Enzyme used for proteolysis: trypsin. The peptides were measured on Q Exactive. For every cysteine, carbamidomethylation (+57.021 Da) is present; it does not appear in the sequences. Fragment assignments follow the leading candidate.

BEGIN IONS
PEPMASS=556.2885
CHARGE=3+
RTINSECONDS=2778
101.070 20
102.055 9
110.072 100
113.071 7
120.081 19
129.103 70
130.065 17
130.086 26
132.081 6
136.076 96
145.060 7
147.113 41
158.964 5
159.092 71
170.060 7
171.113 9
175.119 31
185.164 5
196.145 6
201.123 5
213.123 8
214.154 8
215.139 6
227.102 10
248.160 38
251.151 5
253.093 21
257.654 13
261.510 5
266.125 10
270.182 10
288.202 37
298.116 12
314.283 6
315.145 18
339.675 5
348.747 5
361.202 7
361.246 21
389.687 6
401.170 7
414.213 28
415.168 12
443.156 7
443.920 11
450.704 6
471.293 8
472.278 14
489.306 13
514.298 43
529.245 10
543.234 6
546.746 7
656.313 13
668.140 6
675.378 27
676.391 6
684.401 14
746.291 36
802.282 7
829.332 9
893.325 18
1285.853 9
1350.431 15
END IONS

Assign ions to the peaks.
y1 +R at 175.119; y2 +I at 288.202; y4 +PE at 514.298; y4++ at 257.654; y6 +GL at 684.401; b3 +NYH at 415.168; b4 +Q at 543.234; b5 +L at 656.313; imm Q at 101.070; imm E at 102.055; imm H at 110.072; imm Y at 136.076

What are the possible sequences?
NYHQLPTEGLPEIR (95%)
Probable co-eluting peptide: YLHDCGM(+15.99)VWQLTK, 3+, precursor 556.26. Ions: y1 at 147.113; y2 at 248.160; y3 at 361.246; b3 at 414.213; y5 at 675.378; b6 at 746.291; b7 at 893.325